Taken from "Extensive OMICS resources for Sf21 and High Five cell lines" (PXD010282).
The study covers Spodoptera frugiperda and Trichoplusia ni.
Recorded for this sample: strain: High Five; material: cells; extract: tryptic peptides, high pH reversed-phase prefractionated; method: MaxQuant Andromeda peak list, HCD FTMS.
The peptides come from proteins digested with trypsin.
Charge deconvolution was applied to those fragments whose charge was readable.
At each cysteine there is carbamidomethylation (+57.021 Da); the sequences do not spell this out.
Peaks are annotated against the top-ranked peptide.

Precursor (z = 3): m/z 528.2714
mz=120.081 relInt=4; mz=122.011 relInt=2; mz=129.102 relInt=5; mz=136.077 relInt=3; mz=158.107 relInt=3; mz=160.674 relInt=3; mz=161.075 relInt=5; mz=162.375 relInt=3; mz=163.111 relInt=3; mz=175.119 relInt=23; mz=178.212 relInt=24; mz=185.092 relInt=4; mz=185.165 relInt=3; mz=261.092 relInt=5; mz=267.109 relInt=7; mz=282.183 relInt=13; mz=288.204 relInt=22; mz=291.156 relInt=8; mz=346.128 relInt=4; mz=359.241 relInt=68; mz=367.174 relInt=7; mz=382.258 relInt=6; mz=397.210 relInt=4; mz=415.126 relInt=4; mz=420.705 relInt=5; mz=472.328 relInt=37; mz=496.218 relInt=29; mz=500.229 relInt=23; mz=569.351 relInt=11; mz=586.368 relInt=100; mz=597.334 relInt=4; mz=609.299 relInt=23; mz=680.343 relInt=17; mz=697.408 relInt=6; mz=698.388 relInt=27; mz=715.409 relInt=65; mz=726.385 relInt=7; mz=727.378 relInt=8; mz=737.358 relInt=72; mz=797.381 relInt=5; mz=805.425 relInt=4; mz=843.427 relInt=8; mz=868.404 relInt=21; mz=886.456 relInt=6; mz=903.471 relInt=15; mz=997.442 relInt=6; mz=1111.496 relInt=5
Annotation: y1 175.119, internal ME 261.092, internal HE 267.109, y2 288.204, y3 359.241, b3 367.174, y4 472.328, b4 496.218, y5-NH3 569.351, y5 586.368, b5 609.299, b6 680.343, y6-H2O 697.408, y6-NH3 698.388, y6 715.409, b7 737.358, b8 868.404, y8-NH3 886.456, y8 903.471, b9 997.442, b10 1111.496
Peptide candidates:
#1 TQHEIAGMENLALR (high, 99%)
Modifications: none; Molecular formula: C66H111N21O22S; Calculated monoisotopic mass: 1581.7933 Da; Share of listed intensity explained: 78%; Backbone bonds with an ion: 11 of 13; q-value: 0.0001; Residues whose order the peaks leave open: T1-H3